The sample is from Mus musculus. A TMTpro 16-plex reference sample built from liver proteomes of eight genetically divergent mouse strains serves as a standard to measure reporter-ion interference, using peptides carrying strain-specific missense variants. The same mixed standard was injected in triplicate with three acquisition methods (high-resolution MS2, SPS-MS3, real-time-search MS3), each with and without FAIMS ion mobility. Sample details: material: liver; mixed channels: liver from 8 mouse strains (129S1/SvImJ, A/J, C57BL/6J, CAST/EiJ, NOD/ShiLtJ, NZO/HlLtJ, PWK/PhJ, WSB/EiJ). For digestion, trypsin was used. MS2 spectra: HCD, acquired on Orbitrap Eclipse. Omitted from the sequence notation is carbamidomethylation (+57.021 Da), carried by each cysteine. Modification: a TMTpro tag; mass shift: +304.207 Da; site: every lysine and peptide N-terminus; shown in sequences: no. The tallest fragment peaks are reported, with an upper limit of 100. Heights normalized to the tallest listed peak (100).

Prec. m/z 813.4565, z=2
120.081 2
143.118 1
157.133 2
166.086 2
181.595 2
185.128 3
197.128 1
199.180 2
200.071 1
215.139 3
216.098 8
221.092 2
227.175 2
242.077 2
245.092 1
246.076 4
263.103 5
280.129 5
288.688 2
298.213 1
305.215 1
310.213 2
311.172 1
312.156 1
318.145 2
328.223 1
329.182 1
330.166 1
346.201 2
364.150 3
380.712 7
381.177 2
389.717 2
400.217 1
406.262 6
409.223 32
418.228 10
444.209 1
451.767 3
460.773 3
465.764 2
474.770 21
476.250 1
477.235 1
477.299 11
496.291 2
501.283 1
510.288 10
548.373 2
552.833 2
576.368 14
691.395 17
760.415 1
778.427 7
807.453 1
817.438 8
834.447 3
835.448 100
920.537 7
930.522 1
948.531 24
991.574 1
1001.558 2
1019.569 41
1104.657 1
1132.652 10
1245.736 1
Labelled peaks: immonium F = 120.08 | int IA-CO = 157.13 | y1 = 166.09 | int IA = 185.13 | int LT-H2O = 197.13 | int LL-CO = 199.18 | int LT = 215.14 | int TN = 216.10 | int LL = 227.18 | y2-NH3 = 263.10 | y2 = 280.13 | int IAL = 298.21 | intact tag = 305.22 | int LLT-H2O = 310.21 | int LTN-H2O = 311.17 | int LLT = 328.22 | int LTN = 329.18 | y3-NH3 = 364.15 | y3 = 381.18 | b1 = 406.26 | y4-H2O = 476.25 | y4-NH3 = 477.24 | b2 = 477.30 | a3 = 548.37 | b3 = 576.37 | b4 = 691.40 | b5-H2O = 760.42 | b5 = 778.43 | a6 = 807.45 | b6-H2O = 817.44 | b6 = 835.45 | a7 = 920.54 | b7-H2O = 930.52 | b7 = 948.53 | a8 = 991.57 | b8-H2O = 1001.56 | b8 = 1019.57 | a9 = 1104.66 | b9 = 1132.65 | b10 = 1245.74
Peptide matches:
#1 TAVDSGIALLTNF (secure)
PTMs: only the fixed ones
Precursor mass error: -0.8 ppm
Bonds covered: 12 of 12
From protein: Carbamoyl-phosphate synthase [ammonia], mitochondrial (Cps1, Q8C196)
Species: Mus musculus
Observed mass: 1624.898 Da
Order not fixed by the main ion series: none